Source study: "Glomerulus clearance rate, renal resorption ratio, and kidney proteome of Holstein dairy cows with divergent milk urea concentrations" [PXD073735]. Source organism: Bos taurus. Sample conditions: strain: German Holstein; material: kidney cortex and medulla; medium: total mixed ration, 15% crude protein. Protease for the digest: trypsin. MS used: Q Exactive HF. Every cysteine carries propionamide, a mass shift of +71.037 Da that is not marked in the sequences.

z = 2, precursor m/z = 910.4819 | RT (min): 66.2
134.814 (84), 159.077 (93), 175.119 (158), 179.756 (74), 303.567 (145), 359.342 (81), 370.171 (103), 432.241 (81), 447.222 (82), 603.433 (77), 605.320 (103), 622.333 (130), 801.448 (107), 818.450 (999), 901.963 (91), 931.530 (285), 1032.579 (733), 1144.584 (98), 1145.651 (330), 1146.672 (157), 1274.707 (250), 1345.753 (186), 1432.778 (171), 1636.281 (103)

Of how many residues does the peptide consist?
A total of 17 residues.

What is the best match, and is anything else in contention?
SATQSAEITIPVTFQAR [99%]

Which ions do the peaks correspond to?
m/z 159.077: b2
m/z 175.119: y1
m/z 370.171: b4-H2O
m/z 622.333: y5
m/z 818.450: y7
m/z 901.963: parent-NH3²⁺
m/z 931.530: y8
m/z 1032.579: y9
m/z 1145.651: y10
m/z 1274.707: y11
m/z 1345.753: y12
m/z 1432.778: y13

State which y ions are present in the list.
y1, y5, y7, y8, y9, y10, y11, y12 and y13.

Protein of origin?
Heat shock protein beta-1 (HSPB1, Q3T149), residues 168 to 184.